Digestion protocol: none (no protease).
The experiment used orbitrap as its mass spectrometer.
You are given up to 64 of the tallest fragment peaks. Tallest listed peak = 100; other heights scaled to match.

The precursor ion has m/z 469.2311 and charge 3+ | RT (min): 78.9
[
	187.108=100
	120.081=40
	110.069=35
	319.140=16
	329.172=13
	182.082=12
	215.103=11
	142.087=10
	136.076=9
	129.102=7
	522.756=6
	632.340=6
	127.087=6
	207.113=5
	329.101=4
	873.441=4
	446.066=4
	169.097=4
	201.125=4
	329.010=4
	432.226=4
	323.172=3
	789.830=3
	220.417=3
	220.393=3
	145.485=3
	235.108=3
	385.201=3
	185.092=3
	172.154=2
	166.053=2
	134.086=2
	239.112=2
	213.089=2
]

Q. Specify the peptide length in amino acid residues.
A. A total of 12 residues.

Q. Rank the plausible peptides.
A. DVFSSTHSLLHY - 0.99

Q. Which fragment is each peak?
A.
mz,ion
110.069,immonium H
120.081,immonium F
136.076,immonium Y
182.082,y1
187.108,a2
201.125,internal SL
207.113,internal FS-CO
215.103,b2
235.108,internal FS
239.112,internal TH
319.140,y2
385.201,y6++
432.226,y3
522.756,y9++
632.340,y5

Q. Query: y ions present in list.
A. y1, y2, y3, y5, y6 and y9.

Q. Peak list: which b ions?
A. b2.